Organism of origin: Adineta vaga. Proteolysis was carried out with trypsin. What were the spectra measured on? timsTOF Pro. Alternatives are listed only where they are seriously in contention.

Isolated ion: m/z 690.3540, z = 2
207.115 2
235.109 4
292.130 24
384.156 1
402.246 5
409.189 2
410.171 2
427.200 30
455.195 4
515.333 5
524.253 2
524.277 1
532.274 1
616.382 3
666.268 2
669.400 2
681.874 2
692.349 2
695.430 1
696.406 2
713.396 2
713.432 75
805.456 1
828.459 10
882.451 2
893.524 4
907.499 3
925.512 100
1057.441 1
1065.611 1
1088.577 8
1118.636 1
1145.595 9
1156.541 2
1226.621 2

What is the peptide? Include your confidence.
YAGYPDPTIGLGR (very strong)

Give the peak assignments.
207.115 (a2), 235.109 (b2), 292.130 (b3), 402.246 (y4), 427.200 (a4), 455.195 (b4), 515.333 (y5), 524.277 (int PDPTI), 616.382 (y6), 695.430 (y7-H2O), 696.406 (y7-NH3), 713.432 (y7), 828.459 (y8), 907.499 (y9-H2O), 925.512 (y9), 1088.577 (y10), 1145.595 (y11)

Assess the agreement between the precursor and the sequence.
The mass error is +3.9 ppm, as the calculated m/z is 690.3513.

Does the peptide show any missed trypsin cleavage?
None.

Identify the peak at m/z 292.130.
The ion b3 accounts for m/z 292.130: the first 3 residues (YAG), charge 1+.